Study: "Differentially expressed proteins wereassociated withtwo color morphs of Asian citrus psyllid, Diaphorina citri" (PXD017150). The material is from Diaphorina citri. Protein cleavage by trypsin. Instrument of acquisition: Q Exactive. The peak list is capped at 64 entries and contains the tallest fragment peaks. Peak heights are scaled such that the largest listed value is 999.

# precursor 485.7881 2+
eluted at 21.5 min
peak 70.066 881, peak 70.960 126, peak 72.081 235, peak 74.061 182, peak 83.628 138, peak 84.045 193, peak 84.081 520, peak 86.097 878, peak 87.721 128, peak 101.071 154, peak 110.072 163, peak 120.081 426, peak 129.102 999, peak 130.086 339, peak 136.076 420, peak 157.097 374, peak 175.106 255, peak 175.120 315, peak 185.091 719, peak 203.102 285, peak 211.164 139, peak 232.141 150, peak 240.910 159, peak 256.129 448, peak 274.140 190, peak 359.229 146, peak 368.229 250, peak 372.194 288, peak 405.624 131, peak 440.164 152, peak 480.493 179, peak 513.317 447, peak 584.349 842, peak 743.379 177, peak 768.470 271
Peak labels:
  175.120 y1+ +R
  513.317 y5+
  584.349 y6+ +A
  768.470 y8+ +AI
  203.102 b2+ +TT
  274.140 b3+ +A
  368.229 y3-NH3+
  185.091 b2-H2O+
  256.129 b3-H2O+
  74.061 a1+
  175.106 a2+
  70.066 imm P
  86.097 imm L/I
First choice: TTAIAGAPIR, 99%
Modified residues: none
Theoretical neutral mass: 969.5607 Da
Error: +0.9 ppm
Intensity explained: 51%
Bond coverage: 5 of 9
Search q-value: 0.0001
Order not shown by the fragments: G6-I9